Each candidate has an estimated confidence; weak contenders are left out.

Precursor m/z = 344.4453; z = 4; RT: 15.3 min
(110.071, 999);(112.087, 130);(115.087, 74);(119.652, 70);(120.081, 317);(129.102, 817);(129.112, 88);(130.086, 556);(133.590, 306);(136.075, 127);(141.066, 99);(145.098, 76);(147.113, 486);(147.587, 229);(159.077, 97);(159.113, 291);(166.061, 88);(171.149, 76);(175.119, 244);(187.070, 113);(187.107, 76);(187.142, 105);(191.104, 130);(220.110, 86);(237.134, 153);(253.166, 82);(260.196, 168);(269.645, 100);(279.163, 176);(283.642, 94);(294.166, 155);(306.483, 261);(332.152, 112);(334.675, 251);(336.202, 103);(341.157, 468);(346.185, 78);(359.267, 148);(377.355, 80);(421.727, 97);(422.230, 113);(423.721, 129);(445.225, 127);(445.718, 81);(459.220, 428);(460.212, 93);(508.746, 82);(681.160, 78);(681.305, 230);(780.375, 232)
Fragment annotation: Imm-H 110.071, y1-H2O 129.102, y1-NH3 130.086, y1 147.113, b6++ 341.157, b8++ 459.220, b8+++ 306.483, b7 780.375, b6 681.305, b2++ 147.587, y2 260.196, b2 294.166, int(VH) 237.134, y3 359.267, b3++ 191.104, Imm-R-NH3 112.087, b6-H2O++ 332.152, int(VHV) 336.202, b5++ 283.642, a1 129.112
Possible sequences: {"RHSGQDVHVVLK": "99%"}
PTMs: none; Calculated monoisotopic mass: 1373.7528 Da; Mass error: -0.5 ppm; Backbone bonds with an ion: 9 of 11; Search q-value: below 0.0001

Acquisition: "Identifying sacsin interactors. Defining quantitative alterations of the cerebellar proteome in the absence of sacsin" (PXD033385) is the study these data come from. The study's record names Homo sapiens and Mus musculus. Experimental condition: strain: C57BL/6; material: cerebellum; genotype: wild type; extract: whole tissue lysate (8 M urea); method: Orbitrap Exploris 480. Cleavage enzyme: trypsin. Fragmentation method: HCD.